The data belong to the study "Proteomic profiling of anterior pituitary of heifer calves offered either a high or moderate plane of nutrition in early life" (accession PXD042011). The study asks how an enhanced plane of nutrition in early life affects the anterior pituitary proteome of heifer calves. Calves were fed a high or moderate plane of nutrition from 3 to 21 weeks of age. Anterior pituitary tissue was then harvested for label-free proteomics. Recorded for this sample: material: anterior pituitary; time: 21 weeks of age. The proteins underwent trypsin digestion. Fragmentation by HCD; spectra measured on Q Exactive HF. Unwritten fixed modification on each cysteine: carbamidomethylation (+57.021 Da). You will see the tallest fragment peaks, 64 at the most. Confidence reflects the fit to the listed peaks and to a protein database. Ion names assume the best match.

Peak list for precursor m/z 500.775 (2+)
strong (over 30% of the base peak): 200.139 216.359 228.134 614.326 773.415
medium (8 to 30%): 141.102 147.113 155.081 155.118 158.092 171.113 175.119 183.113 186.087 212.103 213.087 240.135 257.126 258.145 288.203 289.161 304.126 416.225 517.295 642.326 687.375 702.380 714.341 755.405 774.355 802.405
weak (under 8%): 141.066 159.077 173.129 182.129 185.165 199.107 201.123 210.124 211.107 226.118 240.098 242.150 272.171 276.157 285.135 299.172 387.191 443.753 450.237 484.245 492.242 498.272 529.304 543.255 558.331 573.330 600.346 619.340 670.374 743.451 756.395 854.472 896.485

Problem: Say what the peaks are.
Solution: y1 at 147.113 | y2 at 276.157 | y4 at 517.295 | y6 at 702.380 | y7 at 773.415 | y8^2+ at 443.753 | b2 at 228.134 | b3 at 299.172 | b5 at 484.245 | y2-18 at 258.145 | y3-17 at 387.191 | y7-18 at 755.405 | y7-17 at 756.395 | b2-18 at 210.124 | b2-17 at 211.107 | a2 at 200.139 | internal-IAG at 242.150 | internal-AGQ at 257.126

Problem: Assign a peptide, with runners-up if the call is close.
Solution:
1. NIAGQIQEK | 0.99

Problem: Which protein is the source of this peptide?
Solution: Protein unc-45 homolog A (UNC45A, A0AAA9T3T4), residues 280 to 288.

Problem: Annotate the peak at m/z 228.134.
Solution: For m/z 228.134, the assignment is b2: the first 2 residues (NI), charge 1+.